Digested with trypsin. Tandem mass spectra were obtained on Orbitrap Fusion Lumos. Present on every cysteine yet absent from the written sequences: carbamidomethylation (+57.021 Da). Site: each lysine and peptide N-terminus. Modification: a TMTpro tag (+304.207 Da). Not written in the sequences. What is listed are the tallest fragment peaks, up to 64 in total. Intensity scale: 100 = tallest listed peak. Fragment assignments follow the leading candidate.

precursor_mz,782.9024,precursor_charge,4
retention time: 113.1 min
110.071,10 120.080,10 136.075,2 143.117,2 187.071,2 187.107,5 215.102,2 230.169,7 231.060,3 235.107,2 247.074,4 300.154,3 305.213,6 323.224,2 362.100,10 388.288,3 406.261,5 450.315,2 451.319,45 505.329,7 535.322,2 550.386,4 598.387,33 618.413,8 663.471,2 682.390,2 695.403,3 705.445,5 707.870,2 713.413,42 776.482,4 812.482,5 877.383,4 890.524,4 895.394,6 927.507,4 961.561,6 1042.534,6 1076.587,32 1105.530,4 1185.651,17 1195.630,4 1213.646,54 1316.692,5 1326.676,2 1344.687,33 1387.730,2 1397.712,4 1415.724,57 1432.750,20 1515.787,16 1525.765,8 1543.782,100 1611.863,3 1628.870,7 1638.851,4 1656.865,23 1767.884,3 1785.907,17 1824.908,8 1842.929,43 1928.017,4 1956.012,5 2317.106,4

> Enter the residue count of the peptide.
The peptide is 23 residues long.

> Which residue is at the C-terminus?
It is lysine (K).

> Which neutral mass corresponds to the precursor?
3127.580 Da, from (m/z − 1.00728) × 4.

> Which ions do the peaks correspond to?
y1 +K (451.319), y2 +F (598.387), y3 +D (713.413), y4 +V (812.482), y5 +D (927.507), y6 +D (1042.534), b1 +T (406.261), b2 +V (505.329), b3 +L (618.413), b4 +S (705.445), b5 +A (776.482), b6 +N (890.524), b7 +A (961.561), b8 +D (1076.587), b9 +H (1213.646), b10 +M (1344.687), b11 +A (1415.724), b12 +Q (1543.782), b13 +I (1656.865), b14 +E (1785.907), b15 +G (1842.929), b16 +L (1956.012), b19 +MDD (2317.106), y3-H2O (695.403), b9-H2O (1195.630), b10-H2O (1326.676), b11-H2O (1397.712), b12-H2O (1525.765), b13-H2O (1638.851), b14-H2O (1767.884), b15-H2O (1824.908), a9 (1185.651), a10 (1316.692), a11 (1387.730), a12 (1515.787), a13 (1628.870), a16 (1928.017), int(AD) (187.071), int(DV-CO) (187.107), int(DV) (215.102), int(DD) (231.060), int(MD) (247.074), int(IEG) (300.154), int(MDD) (362.100), imm H (110.071), imm F (120.080), whole tag (305.213)

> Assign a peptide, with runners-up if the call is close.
{"TVLSANADHMAQIEGLMDDVDFK": "99%"}

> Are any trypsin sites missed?
No.

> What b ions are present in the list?
b1, b2, b3, b4, b5, b6, b7, b8, b9, b10, b11, b12, b13, b14, b15, b16 and b19.